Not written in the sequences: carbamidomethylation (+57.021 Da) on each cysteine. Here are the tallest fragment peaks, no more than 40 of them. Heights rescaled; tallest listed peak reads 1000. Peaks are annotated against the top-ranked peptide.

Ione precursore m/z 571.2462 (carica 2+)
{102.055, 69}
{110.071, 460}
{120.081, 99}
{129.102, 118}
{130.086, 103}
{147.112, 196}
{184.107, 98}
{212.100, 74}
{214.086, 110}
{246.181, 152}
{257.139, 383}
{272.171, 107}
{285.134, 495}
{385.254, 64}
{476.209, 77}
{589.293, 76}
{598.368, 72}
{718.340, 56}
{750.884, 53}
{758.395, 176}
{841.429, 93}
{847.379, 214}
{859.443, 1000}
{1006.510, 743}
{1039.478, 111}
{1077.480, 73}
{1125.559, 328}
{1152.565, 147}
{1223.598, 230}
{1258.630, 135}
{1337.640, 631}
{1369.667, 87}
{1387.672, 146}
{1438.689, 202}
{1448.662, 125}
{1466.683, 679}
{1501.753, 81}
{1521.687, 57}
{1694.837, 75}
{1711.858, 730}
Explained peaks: {"imm. E": 102.055, "imm. F": 120.081, "y4": 476.209, "y5": 589.293, "y6": 718.340, "y7": 847.379}
Top hit: FM[+15.9949]EELGEDR
Confidence: 90%
Molecular formula: C47H72N12O19S | Matched intensity: 7%

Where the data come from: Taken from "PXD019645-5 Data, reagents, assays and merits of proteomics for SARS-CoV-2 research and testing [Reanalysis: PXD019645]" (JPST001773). The protein sample was treated with trypsin for digestion. Instrument for these spectra: Orbitrap Fusion Lumos.